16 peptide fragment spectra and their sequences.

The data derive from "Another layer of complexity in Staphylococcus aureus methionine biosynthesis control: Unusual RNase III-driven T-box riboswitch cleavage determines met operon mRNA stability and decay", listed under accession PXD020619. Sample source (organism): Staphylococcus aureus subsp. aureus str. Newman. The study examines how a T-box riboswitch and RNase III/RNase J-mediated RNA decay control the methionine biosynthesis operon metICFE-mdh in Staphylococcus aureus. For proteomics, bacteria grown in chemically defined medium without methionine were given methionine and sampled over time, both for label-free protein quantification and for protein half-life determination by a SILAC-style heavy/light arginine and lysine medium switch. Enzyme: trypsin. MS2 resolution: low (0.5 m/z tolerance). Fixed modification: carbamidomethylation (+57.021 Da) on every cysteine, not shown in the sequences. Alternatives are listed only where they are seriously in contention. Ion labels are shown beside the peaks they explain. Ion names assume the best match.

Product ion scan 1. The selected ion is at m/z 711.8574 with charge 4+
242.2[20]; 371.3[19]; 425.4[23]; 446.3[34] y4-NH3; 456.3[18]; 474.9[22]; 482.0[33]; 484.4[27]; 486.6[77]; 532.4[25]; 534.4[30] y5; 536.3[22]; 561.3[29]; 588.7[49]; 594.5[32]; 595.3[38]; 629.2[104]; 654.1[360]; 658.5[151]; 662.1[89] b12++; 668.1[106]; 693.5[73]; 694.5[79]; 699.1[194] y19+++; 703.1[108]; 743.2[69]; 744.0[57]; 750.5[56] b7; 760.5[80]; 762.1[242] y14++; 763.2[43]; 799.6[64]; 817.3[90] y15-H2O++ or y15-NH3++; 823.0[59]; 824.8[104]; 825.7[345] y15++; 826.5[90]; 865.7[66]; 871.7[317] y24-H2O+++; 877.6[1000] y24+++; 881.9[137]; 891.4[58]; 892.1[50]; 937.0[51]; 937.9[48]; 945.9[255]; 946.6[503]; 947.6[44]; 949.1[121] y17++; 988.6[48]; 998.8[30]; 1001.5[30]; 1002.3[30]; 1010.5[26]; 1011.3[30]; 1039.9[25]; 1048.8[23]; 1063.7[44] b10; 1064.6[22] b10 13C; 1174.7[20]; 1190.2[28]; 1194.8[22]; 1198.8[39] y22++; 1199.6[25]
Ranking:
1) TLPHPGFPTDMQSQMMALLLTANGHK[Label:13C(6)15N(2)]: 90%
Mods: a heavy SILAC label on K26
Chemical formula: C118[13C]6H198N32[15N]2O36S3
Calculated monoisotopic mass: 2843.4012 Da
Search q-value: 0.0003

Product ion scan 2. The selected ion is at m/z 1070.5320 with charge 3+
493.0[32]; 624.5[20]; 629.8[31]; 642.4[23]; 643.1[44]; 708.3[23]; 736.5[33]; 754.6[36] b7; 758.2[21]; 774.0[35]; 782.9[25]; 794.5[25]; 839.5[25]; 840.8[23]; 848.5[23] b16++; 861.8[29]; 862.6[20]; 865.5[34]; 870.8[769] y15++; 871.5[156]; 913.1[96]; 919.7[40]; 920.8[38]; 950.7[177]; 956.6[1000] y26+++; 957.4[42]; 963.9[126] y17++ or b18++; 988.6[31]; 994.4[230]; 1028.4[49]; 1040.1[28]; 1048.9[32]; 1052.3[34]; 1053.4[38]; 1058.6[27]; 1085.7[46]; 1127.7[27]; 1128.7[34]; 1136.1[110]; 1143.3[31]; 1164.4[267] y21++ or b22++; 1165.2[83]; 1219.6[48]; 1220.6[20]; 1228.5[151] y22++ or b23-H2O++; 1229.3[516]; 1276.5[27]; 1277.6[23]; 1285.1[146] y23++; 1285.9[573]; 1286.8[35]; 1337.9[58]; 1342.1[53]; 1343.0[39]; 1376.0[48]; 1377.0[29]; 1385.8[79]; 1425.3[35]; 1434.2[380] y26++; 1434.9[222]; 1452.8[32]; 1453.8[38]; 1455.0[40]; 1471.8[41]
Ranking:
1) ETLPSIIEGTNESVPQDDTQATFASNIR[Label:13C(6)15N(4)]R[Label:13C(6)15N(4)]: 90%
Mods: a heavy SILAC label on R28 and a heavy SILAC label on R29
Chemical formula: C122[13C]12H217N31[15N]8O51
Calculated monoisotopic mass: 3208.5751 Da
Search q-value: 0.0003

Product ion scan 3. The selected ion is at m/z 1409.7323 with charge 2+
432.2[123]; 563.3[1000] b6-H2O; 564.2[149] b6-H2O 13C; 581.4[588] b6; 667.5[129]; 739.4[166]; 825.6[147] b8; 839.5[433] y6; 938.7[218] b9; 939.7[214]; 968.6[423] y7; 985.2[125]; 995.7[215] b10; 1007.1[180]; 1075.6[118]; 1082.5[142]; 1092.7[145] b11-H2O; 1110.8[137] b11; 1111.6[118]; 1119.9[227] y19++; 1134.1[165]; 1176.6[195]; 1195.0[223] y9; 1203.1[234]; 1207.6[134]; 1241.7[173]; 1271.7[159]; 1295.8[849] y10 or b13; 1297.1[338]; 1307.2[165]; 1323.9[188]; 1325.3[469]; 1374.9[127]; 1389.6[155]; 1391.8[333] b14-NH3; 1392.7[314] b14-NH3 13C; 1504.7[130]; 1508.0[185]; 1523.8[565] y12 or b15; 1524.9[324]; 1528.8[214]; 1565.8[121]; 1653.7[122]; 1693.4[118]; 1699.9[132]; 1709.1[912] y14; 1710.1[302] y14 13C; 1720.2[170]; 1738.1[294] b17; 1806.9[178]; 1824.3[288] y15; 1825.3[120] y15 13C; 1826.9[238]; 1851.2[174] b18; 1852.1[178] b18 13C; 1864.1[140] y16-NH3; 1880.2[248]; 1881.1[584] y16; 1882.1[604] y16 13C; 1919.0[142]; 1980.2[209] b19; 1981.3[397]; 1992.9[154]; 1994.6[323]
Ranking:
1) AVHSSVPFIGDNAIDTLLEFYNLFK[Label:13C(6)15N(2)]: 90%
Mods: a heavy SILAC label on K25
Chemical formula: C126[13C]6H196N28[15N]2O38
Calculated monoisotopic mass: 2817.4469 Da
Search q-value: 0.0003

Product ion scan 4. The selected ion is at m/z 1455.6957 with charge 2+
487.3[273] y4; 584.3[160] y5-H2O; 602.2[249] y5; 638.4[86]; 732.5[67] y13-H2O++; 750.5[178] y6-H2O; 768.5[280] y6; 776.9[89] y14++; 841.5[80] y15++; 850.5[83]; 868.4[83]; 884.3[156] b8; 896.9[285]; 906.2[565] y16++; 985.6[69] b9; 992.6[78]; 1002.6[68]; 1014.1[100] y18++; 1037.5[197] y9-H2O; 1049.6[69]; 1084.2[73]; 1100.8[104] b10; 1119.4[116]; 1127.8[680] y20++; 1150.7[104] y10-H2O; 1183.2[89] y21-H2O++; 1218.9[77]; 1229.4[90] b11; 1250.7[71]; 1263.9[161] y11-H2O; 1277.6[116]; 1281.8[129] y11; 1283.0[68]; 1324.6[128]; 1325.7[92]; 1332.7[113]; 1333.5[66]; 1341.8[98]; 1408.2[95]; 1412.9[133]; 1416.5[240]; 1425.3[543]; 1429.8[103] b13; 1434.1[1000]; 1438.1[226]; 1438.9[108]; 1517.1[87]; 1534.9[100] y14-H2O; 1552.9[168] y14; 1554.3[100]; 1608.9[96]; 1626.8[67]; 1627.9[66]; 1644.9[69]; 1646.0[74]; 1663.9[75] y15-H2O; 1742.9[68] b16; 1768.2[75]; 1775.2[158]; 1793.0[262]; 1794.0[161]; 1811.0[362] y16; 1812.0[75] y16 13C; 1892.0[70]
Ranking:
1) TQQGIENLTDEEAAEIIATDR[Label:13C(6)15N(4)]DSSQR[Label:13C(6)15N(4)]: 90%
Mods: a heavy SILAC label on R21 and a heavy SILAC label on R26
Chemical formula: C104[13C]12H192N28[15N]8O50
Calculated monoisotopic mass: 2909.3753 Da
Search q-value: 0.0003

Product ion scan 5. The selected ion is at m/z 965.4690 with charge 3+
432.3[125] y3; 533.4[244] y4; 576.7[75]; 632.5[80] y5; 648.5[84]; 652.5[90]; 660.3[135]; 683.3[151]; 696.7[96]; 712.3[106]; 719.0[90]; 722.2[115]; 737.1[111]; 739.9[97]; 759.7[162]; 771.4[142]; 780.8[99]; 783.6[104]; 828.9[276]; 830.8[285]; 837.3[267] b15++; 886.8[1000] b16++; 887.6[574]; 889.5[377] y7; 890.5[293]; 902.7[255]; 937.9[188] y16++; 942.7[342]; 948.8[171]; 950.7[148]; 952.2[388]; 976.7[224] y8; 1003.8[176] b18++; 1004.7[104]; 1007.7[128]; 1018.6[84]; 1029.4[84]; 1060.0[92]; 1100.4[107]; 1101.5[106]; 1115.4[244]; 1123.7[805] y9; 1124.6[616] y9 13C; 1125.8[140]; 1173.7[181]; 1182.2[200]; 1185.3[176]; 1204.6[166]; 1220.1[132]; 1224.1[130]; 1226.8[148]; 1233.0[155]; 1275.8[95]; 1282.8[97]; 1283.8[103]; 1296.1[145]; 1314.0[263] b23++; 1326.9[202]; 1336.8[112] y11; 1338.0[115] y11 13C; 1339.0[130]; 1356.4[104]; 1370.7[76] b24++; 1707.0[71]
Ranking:
1) LIEDAINHDGFSFVNVFSPCVTYNK[Label:13C(6)15N(2)]: 90%
Mods: a heavy SILAC label on K25
Chemical formula: C125[13C]6H192N30[15N]2O40S
Calculated monoisotopic mass: 2893.3836 Da
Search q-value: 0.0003

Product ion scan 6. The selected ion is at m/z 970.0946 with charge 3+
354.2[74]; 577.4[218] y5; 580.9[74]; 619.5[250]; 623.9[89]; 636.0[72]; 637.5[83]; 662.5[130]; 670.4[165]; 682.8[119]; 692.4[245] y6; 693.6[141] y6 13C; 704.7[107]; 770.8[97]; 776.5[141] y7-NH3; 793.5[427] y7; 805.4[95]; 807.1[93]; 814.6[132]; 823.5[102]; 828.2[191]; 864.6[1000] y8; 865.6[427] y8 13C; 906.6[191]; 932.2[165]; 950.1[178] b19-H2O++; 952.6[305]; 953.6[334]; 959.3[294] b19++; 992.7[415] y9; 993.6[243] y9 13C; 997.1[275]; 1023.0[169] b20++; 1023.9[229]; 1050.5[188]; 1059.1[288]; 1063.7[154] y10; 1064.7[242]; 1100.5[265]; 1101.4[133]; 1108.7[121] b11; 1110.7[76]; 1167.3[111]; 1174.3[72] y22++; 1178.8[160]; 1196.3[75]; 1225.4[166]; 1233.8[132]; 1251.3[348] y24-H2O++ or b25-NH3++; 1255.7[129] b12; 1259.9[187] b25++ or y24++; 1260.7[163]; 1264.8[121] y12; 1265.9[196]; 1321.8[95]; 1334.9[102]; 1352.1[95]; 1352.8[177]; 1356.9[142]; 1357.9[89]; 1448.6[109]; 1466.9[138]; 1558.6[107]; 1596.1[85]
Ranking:
1) TSSNATSKDESFTSNSSNAQATDSVSER: 90%
Mods: none
Chemical formula: C113H182N36O54
Calculated monoisotopic mass: 2907.2602 Da

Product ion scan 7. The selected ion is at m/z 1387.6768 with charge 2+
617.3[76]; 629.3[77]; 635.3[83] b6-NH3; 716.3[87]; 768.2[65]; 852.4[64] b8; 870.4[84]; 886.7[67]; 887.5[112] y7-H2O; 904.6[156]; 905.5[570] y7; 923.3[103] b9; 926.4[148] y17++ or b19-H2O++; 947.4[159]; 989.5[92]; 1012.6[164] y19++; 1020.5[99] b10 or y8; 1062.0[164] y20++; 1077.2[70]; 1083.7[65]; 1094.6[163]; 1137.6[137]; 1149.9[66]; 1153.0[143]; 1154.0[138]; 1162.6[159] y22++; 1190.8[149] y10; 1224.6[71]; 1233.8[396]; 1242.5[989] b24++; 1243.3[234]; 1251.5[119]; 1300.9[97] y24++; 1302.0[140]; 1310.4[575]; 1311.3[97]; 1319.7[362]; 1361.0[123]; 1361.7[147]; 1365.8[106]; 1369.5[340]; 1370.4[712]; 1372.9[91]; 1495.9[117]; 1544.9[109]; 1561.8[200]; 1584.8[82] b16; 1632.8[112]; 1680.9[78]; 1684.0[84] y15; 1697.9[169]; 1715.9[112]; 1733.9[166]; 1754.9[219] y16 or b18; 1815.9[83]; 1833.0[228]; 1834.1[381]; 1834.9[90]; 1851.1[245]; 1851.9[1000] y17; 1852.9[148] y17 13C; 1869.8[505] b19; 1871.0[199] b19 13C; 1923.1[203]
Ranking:
1) SSFENSVTAPAGNQGHGLDK[Label:13C(6)15N(2)]SEFDK[Label:13C(6)15N(2)]K[Label:13C(6)15N(2)]: 99%
Mods: a heavy SILAC label on K20, a heavy SILAC label on K25 and a heavy SILAC label on K26
Chemical formula: C99[13C]18H180N28[15N]6O43
Calculated monoisotopic mass: 2773.3369 Da
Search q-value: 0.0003

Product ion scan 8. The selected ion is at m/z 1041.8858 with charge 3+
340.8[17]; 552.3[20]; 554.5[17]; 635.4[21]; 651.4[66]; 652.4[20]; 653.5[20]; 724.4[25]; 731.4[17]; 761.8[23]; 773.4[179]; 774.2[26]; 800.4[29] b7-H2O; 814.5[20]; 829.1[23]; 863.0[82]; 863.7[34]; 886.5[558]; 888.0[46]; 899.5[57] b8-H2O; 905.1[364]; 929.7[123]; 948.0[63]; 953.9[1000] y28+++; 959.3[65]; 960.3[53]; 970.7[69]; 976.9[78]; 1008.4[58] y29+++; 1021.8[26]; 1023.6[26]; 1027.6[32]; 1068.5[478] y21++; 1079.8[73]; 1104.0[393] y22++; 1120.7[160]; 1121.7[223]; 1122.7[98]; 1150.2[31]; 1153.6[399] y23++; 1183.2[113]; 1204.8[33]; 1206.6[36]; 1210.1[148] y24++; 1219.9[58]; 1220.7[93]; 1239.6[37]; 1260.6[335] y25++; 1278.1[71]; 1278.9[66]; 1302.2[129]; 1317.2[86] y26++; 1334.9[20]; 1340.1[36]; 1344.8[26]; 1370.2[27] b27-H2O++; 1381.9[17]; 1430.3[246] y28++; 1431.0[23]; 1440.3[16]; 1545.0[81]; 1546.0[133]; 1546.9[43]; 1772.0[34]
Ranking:
1) TYPEITLVAGNVATAEATK[Label:13C(6)15N(2)]DLFEAGADIVK[Label:13C(6)15N(2)]: 90%
Mods: a heavy SILAC label on K19 and a heavy SILAC label on K30
Chemical formula: C127[13C]12H223N29[15N]4O47
Calculated monoisotopic mass: 3122.6358 Da
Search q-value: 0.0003

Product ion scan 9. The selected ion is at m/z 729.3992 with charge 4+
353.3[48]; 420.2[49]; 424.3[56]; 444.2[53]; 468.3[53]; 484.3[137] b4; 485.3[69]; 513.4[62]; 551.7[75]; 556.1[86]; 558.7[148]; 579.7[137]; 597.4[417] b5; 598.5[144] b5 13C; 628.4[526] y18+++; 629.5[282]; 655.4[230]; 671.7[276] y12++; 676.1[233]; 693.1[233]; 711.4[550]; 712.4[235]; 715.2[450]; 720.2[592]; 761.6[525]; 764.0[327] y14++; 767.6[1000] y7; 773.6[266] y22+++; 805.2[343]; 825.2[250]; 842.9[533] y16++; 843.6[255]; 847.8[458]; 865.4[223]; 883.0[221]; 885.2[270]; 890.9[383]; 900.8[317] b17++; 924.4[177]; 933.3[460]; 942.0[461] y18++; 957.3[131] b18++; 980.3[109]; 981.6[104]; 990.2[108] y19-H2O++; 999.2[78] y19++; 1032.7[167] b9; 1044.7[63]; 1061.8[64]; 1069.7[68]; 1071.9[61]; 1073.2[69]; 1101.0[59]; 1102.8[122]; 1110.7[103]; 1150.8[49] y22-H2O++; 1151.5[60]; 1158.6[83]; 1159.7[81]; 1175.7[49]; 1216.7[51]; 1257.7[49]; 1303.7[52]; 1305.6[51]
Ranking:
1) IIEQIGTYNPTSANAPEIK[Label:13C(6)15N(2)]VDEALALK[Label:13C(6)15N(2)]: 90%
Mods: a heavy SILAC label on K19 and a heavy SILAC label on K27
Chemical formula: C117[13C]12H212N28[15N]4O43
Calculated monoisotopic mass: 2913.5670 Da
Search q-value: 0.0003

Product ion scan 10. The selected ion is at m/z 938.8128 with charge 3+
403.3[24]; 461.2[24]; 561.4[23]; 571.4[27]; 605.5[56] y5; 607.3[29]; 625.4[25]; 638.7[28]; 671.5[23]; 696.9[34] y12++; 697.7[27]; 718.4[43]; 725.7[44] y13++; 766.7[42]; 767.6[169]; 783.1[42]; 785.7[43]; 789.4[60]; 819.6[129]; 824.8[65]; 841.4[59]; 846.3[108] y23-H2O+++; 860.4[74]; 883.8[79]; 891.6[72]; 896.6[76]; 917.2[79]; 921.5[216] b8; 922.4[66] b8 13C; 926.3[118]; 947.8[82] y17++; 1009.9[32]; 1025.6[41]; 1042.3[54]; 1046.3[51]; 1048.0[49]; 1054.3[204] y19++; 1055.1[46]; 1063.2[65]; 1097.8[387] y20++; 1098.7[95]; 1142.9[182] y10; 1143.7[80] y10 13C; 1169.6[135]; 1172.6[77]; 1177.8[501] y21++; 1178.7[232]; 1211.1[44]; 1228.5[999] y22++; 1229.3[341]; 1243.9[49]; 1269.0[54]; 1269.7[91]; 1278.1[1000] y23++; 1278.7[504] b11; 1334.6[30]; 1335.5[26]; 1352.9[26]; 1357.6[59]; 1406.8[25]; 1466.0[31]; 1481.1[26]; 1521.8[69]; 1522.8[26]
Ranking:
1) FIVTCSNVIDESGHLPNNIVSSYIK[Label:13C(6)15N(2)]: 99%
Mods: a heavy SILAC label on K25
Chemical formula: C118[13C]6H196N30[15N]2O40S
Calculated monoisotopic mass: 2813.4149 Da
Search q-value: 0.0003

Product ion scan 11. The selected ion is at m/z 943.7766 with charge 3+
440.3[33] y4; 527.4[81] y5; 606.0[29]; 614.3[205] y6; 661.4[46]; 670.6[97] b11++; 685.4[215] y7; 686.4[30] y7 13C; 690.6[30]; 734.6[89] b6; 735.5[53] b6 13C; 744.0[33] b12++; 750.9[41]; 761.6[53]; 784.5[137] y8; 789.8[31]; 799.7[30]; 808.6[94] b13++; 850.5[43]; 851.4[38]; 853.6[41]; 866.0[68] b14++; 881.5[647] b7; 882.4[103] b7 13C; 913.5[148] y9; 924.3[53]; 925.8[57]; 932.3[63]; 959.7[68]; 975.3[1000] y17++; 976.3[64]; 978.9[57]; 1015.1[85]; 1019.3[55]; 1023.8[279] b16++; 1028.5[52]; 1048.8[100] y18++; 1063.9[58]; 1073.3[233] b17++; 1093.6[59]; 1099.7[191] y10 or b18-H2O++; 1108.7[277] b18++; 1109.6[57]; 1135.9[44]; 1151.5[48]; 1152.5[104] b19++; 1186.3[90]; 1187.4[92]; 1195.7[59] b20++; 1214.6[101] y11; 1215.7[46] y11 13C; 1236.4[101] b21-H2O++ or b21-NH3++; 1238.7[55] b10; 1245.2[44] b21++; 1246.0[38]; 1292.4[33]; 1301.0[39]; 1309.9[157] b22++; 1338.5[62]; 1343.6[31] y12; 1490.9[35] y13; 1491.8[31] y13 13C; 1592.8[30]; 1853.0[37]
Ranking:
1) FR[Label:13C(6)15N(4)]GDTFFPPYTFEDWEVASSVEGK[Label:13C(6)15N(2)]: 99%
Mods: a heavy SILAC label on R2 and a heavy SILAC label on K24
Chemical formula: C120[13C]12H179N23[15N]6O40
Calculated monoisotopic mass: 2828.3089 Da
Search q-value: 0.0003

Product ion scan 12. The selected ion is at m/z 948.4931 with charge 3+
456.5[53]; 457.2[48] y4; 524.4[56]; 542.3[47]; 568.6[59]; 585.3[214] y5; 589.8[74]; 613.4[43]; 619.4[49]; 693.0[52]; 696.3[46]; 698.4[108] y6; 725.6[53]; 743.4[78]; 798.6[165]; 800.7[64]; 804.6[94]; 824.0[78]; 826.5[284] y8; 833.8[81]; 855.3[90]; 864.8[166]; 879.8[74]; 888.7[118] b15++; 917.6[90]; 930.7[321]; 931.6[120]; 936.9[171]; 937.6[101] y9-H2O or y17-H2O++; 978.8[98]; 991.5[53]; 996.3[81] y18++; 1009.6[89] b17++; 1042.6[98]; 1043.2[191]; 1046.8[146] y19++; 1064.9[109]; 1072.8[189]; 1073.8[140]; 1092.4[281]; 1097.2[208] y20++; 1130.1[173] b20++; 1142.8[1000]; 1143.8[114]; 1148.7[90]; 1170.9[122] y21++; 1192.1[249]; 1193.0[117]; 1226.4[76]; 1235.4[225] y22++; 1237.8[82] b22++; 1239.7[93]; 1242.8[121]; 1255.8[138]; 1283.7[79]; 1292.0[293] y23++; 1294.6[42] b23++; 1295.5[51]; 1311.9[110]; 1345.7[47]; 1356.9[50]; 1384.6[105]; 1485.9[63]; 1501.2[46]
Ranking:
1) FNIEFTTVDTTK[Label:13C(6)15N(2)]LEQIEGAIQSNTK[Label:13C(6)15N(2)]: 99%
Mods: a heavy SILAC label on K12 and a heavy SILAC label on K25
Chemical formula: C112[13C]12H199N27[15N]4O44
Calculated monoisotopic mass: 2842.4571 Da
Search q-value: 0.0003

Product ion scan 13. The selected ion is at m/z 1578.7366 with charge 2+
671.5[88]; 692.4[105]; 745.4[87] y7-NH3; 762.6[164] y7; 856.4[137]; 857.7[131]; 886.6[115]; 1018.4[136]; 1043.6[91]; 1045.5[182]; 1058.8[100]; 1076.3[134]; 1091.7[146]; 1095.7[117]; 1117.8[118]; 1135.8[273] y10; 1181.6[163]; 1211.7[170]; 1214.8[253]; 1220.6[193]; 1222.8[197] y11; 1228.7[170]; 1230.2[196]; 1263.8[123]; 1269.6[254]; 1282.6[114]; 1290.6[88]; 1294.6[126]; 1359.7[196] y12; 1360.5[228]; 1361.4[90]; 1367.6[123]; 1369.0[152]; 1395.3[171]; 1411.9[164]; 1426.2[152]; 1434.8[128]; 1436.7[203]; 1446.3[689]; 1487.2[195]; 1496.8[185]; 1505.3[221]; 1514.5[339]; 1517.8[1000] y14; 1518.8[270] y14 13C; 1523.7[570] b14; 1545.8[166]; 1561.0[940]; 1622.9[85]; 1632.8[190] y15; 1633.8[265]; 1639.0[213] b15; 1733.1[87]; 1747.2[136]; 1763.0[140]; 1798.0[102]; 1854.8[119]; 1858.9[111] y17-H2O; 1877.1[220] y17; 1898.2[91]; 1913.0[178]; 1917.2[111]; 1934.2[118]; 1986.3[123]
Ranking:
1) CKEAIDAGFTSVMIDASHSPFEENVATTK picked at isotope +1: 90%
Mods: only the fixed ones
Chemical formula: C135H211N35O48S2
Calculated monoisotopic mass: 3154.4587 Da
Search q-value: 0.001

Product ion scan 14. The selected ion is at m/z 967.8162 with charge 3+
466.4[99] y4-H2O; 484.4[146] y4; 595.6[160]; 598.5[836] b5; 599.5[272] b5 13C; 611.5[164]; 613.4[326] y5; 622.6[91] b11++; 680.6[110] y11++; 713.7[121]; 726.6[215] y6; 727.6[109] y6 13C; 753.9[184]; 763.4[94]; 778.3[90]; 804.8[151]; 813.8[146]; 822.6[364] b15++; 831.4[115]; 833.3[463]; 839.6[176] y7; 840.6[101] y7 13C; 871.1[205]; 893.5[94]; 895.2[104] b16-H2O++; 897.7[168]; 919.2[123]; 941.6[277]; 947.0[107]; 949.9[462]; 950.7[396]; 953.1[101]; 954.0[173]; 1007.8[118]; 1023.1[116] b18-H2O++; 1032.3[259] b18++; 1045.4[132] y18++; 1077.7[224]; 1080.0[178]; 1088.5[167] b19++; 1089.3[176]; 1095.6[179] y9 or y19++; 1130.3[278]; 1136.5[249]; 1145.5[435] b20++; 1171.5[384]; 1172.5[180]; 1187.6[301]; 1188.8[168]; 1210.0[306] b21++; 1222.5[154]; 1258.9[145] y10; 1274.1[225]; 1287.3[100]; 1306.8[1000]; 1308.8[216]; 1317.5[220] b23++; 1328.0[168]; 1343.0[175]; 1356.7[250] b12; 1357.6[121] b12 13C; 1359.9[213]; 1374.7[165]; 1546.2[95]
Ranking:
1) AILYHNTEGEDISVTYQQLIEQSNK[Label:13C(6)15N(2)]: 99%
Mods: a heavy SILAC label on K25
Chemical formula: C120[13C]6H197N31[15N]2O45
Calculated monoisotopic mass: 2900.4283 Da
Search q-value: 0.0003

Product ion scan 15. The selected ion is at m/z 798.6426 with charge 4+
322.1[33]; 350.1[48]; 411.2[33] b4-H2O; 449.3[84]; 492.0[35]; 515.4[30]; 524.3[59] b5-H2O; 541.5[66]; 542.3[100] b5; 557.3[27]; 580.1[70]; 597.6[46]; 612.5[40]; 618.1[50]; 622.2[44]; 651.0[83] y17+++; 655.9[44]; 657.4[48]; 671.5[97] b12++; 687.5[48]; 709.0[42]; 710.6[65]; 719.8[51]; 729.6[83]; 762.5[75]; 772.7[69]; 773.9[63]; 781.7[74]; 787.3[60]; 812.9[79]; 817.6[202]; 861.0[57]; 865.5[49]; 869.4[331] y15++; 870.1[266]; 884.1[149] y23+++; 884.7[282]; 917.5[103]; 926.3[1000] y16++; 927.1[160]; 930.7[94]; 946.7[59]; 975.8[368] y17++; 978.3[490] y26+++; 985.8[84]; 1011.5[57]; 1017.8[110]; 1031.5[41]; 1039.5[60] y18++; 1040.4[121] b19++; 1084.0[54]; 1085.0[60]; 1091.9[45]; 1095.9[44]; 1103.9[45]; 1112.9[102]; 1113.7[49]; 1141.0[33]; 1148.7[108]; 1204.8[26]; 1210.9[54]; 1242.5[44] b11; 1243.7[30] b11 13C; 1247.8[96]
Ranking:
1) EMPALGEEEQQVINGEQVPELMTHLFSK[Label:13C(6)15N(2)]: 90%
Mods: a heavy SILAC label on K28
Chemical formula: C132[13C]6H219N33[15N]2O47S2
Calculated monoisotopic mass: 3190.5406 Da
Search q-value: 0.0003

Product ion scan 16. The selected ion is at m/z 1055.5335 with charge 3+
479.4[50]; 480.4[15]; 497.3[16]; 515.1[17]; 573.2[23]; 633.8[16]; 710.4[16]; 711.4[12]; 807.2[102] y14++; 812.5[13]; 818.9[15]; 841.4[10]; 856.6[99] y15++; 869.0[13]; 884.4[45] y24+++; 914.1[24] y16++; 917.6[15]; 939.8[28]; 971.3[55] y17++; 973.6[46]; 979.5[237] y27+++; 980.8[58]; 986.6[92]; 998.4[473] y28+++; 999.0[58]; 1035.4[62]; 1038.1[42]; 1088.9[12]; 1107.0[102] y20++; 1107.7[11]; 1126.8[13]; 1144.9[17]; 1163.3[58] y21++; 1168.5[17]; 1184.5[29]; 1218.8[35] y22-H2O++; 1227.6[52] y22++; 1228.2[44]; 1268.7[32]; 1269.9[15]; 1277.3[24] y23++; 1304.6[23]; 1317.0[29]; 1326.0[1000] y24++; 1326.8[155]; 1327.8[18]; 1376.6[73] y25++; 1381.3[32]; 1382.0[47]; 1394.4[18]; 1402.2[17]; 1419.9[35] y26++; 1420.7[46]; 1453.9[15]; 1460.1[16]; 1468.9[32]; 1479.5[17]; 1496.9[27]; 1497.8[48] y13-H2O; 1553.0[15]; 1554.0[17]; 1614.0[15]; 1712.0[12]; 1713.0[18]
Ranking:
1) TAGPSTPVEITGINDVPQAGDR[Label:13C(6)15N(4)]FVVFSDEK[Label:13C(6)15N(2)]: 99%
Mods: a heavy SILAC label on R22 and a heavy SILAC label on K30
Chemical formula: C126[13C]12H216N30[15N]6O48
Calculated monoisotopic mass: 3163.5792 Da
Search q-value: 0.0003